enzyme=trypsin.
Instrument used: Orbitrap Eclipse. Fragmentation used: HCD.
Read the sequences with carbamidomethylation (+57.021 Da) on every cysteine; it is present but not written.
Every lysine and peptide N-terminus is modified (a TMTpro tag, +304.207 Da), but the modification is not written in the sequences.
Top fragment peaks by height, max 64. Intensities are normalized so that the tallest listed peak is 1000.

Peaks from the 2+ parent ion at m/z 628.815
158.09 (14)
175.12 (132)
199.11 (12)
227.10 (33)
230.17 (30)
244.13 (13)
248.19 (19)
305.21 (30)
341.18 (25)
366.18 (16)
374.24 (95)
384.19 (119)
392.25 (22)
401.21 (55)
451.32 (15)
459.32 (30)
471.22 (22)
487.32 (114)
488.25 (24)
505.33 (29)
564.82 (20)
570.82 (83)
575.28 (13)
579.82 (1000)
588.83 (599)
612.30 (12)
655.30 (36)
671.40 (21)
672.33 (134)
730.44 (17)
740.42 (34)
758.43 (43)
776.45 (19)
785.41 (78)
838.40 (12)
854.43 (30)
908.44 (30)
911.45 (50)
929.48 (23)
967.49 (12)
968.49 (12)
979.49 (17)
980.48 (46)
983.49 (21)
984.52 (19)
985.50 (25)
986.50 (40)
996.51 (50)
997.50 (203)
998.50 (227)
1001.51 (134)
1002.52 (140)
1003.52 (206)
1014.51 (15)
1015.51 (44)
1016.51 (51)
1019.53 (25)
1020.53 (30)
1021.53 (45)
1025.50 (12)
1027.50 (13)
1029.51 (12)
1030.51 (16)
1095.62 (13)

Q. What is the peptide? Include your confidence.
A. S(ph)LPSSPER
P(correct): 99%

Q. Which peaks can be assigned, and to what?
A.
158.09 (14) [y1-NH3]
175.12 (132) [y1]
199.11 (12) [internal PE-CO]
227.10 (33) [internal PE]
230.17 (30) [?]
244.13 (13) [?]
248.19 (19) [?]
305.21 (30) [whole tag]
341.18 (25) [?]
366.18 (16) [?]
374.24 (95) [?]
384.19 (119) [y3-NH3]
392.25 (22) [?]
401.21 (55) [y3]
451.32 (15) [?]
459.32 (30) [?]
471.22 (22) [y4-NH3]
487.32 (114) [b2-H3PO4]
488.25 (24) [y4]
505.33 (29) [?]
564.82 (20) [?]
570.82 (83) [?]
575.28 (13) [y5]
579.82 (1000) [precursor-H3PO4^2]
588.83 (599) [?]
612.30 (12) [?]
655.30 (36) [y6-NH3]
671.40 (21) [b4-H3PO4]
672.33 (134) [y6]
730.44 (17) [?]
740.42 (34) [?]
758.43 (43) [b5-H3PO4]
776.45 (19) [?]
785.41 (78) [y7]
838.40 (12) [b5-H2O]
854.43 (30) [?]
908.44 (30) [?]
911.45 (50) [?]
929.48 (23) [?]
967.49 (12) [?]
968.49 (12) [?]
979.49 (17) [?]
980.48 (46) [?]
983.49 (21) [?]
984.52 (19) [?]
985.50 (25) [?]
986.50 (40) [?]
996.51 (50) [?]
997.50 (203) [?]
998.50 (227) [?]
1001.51 (134) [?]
1002.52 (140) [?]
1003.52 (206) [?]
1014.51 (15) [?]
1015.51 (44) [?]
1016.51 (51) [?]
1019.53 (25) [?]
1020.53 (30) [?]
1021.53 (45) [?]
1025.50 (12) [?]
1027.50 (13) [?]
1029.51 (12) [?]
1030.51 (16) [?]
1095.62 (13) [?]

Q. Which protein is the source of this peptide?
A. Protein phosphatase 1 regulatory subunit 3D (PPP1R3D, O95685), residues 74 to 81.